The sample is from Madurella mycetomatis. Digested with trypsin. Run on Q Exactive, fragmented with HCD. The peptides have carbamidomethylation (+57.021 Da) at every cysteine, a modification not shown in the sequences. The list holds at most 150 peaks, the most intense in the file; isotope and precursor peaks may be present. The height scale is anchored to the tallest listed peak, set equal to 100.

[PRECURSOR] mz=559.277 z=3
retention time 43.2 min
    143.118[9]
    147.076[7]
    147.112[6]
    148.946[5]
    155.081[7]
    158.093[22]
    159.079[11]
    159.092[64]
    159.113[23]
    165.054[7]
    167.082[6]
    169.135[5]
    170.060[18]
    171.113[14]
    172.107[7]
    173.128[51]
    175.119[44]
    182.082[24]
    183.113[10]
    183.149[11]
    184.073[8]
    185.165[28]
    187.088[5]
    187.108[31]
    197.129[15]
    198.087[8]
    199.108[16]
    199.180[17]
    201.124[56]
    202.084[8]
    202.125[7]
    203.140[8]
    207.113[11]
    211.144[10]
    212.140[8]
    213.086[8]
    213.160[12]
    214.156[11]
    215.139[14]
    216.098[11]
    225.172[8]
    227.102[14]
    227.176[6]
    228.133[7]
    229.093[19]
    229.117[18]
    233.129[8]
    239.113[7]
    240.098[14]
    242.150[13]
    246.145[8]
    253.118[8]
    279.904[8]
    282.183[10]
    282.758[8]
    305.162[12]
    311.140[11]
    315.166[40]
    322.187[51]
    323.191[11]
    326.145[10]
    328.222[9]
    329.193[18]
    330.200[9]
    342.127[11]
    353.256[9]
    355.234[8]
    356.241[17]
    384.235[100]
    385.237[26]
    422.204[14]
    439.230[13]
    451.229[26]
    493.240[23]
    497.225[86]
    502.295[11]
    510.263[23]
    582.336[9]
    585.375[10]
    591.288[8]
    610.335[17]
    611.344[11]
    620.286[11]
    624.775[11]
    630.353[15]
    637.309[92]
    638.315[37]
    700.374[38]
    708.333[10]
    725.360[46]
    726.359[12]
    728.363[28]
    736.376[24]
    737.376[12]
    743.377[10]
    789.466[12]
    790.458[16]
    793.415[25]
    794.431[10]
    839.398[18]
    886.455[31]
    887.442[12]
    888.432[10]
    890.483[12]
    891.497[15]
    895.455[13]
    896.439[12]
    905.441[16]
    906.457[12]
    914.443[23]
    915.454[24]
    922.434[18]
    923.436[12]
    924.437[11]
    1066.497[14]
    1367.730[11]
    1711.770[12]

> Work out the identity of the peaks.
175.119 (y1+ +R); 322.187 (y2+ +F); 451.229 (y3+ +E); 637.309 (y4+ +W); 736.376 (y5+ +V); 1066.497 (y9+); 384.235 (b3+ +RLN); 610.335 (b5+ +PE); 725.360 (b6+ +D); 839.398 (b8+ +GG); 158.093 (y1-NH3+); 305.162 (y2-NH3+); 620.286 (y4-NH3+); 708.333 (b6-NH3+); 922.434 (b9-H2O+); 356.241 (a3+); 582.336 (a5+); 198.087 (int. GGT-H2O); 216.098 (int. GGT); 315.166 (int. GGTV); 342.127 (int. PED); 159.092 (imm W); 323.191 (y2+ 13C); 385.237 (b3+ 13C); 611.344 (b5+ 13C); 638.315 (y4+ 13C); 726.359 (b6+ 13C); 737.376 (y5+ 13C); 923.436 (b9-H2O+ 13C); 924.437 (b9-H2O+ 13C2)

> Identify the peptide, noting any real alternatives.
RLNPEDGGTVWEFR
Probability: 99%
Next best: none

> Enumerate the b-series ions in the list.
b3, b5, b6 and b8.

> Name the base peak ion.
The identity of the m/z 384.235 peak is b3+: the first 3 residues (RLN), charge 1+.

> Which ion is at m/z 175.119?
That peak, m/z 175.119, is y1+: the last residue (R), charge 1+.